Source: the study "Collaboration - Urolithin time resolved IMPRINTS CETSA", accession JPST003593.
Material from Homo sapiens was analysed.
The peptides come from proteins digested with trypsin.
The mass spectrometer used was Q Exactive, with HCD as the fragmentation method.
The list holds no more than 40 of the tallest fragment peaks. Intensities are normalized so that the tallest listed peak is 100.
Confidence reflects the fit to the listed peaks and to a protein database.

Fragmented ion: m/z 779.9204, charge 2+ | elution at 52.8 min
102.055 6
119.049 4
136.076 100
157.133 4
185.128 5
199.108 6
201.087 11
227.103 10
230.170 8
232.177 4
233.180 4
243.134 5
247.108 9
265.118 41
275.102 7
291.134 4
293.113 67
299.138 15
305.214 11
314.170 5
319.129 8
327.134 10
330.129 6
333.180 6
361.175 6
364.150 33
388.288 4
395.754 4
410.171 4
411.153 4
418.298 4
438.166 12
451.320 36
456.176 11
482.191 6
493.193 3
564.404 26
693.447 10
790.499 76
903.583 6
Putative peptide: EYYEALPELK(tmtpro)
Estimated probability: 99%
Calculated monoisotopic mass: 1557.8251 Da; Precursor error: +0.7 ppm; Bond coverage: 7 of 9; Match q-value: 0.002; From protein: Glycogen phosphorylase, liver form (PYGL, P06737); Species: Homo sapiens; Precursor neutral mass: 1557.826 Da
Interpreted peaks: 451.320 is y1, 564.404 is y2, 693.447 is y3, 790.499 is y4, 903.583 is y5, 293.113 is b2, 456.176 is b3, 275.102 is b2-H2O, 438.166 is b3-H2O, 102.055 is a1, 265.118 is a2, 157.133 is AL-CO internal, 185.128 is AL internal, 199.108 is PE-CO internal, 201.087 is EA internal, 227.103 is PE internal, 243.134 is EL internal, 299.138 is YY-CO internal, 314.170 is EAL internal, 327.134 is YY internal, 364.150 is YEA internal, 136.076 is imm(Y), 305.214 is cleaved tag